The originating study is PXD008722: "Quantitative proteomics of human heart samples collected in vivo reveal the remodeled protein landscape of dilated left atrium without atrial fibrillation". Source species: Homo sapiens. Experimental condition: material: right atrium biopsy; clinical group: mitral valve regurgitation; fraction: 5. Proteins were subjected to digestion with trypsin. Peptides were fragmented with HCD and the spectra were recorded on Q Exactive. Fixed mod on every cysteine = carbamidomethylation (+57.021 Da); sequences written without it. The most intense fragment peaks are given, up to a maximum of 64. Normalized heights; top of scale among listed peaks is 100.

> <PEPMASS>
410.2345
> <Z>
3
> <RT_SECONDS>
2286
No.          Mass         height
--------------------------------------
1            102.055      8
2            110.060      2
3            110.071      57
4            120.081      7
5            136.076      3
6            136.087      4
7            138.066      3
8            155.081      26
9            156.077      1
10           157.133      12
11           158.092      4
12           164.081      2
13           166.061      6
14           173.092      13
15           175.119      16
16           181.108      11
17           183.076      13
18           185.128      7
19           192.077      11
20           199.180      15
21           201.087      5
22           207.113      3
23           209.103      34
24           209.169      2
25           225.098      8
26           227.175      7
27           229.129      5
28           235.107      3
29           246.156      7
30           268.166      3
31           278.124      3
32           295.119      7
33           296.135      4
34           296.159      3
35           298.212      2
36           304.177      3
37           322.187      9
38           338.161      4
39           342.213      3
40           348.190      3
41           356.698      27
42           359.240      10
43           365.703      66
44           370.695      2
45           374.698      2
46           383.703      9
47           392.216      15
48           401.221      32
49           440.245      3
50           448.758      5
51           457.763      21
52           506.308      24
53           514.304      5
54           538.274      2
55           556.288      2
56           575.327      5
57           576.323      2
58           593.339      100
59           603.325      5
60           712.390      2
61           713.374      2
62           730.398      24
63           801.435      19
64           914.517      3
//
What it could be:
1. EALLAHSFLAR at M+1 (0.90)
Chemical formula: C56H90N16O15
Monoisotopic mass: 1226.6772 Da
Share of listed intensity explained: 86%
Peak identities: 175.119 = y1; 246.156 = y2; 359.240 = y3; 506.308 = y4; 593.339 = y5; 730.398 = y6; 365.703 = y6²⁺; 801.435 = y7; 401.221 = y7²⁺; 914.517 = y8; 457.763 = y8²⁺; 514.304 = y9²⁺; 201.087 = b2; 158.092 = y1-NH3; 229.129 = y2-NH3; 342.213 = y3-NH3; 575.327 = y5-H2O; 712.390 = y6-H2O; 713.374 = y6-NH3; 356.698 = y6-H2O²⁺; 392.216 = y7-H2O²⁺; 448.758 = y8-H2O²⁺; 183.076 = b2-H2O; 296.159 = b3-H2O; 102.055 = a1; 173.092 = a2; 157.133 = internal AL-CO; 181.108 = internal AH-CO; 185.128 = internal AL; 199.180 = internal LL-CO; 207.113 = internal SF-CO; 209.103 = internal AH; 225.098 = internal HS; 227.175 = internal LL; 235.107 = internal SF; 278.124 = internal AHS-H2O; 296.135 = internal AHS; 298.212 = internal ALL; 322.187 = internal LAH; 348.190 = internal SFL; 110.071 = imm. H; 120.081 = imm. F